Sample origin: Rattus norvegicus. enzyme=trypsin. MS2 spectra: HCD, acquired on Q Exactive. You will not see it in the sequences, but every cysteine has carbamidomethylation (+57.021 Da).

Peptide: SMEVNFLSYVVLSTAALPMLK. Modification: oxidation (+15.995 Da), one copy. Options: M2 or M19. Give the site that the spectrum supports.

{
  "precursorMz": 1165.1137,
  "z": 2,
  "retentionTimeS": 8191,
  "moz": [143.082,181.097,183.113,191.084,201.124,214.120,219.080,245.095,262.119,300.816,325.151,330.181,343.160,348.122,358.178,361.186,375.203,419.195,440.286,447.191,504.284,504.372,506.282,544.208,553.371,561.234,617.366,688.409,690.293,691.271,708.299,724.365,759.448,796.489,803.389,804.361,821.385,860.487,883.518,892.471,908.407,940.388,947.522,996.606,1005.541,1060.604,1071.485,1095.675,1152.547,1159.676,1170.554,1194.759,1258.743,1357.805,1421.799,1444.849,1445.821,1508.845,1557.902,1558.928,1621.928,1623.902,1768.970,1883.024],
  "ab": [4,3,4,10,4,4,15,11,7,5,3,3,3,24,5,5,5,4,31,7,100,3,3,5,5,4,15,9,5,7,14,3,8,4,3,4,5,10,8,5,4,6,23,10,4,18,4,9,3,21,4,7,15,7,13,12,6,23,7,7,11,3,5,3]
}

Localization to M19 is in line with b3 at 348.122, y4 at 504.284 and y9 at 947.522; localization to M2 is not. It sits on M19: SMEVNFLSYVVLSTAALPM[Oxidation]LK.

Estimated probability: 99%
Peak annotations: internal AA at 143.08 | internal LS-H2O at 183.11 | a2 at 191.08 | internal LS at 201.12 | internal VN at 214.12 | b2 at 219.08 | internal PM[Oxidation] at 245.10 | internal NF at 262.12 | internal EVN-H2O at 325.15 | internal EVN at 343.16 | b3 at 348.12 | internal LPM[Oxidation] at 358.18 | internal VNF at 361.19 | internal NFL at 375.20 | a4 at 419.20 | y4-CH4SO at 440.29 | b4 at 447.19 | y4 at 504.28 | b5-NH3 at 544.21 | y5-CH4SO at 553.37 | b5 at 561.23 | y5 at 617.37 | y6 at 688.41 | b6-H2O at 690.29 | b6-NH3 at 691.27 | b6 at 708.30 | y7 at 759.45 | y8-CH4SO at 796.49 | b7-H2O at 803.39 | b7-NH3 at 804.36 | b7 at 821.39 | y8 at 860.49 | y9-CH4SO at 883.52 | b8 at 908.41 | y9 at 947.52 | y10-CH4SO at 996.61 | y10 at 1060.60 | b9 at 1071.49 | y11-CH4SO at 1095.68 | b10-H2O at 1152.55 | y11 at 1159.68 | b10 at 1170.55 | y12 at 1258.74 | y13-CH4SO at 1357.81 | y13 at 1421.80 | y14 at 1508.85 | y15 at 1621.93 | y16 at 1768.97 | y17 at 1883.02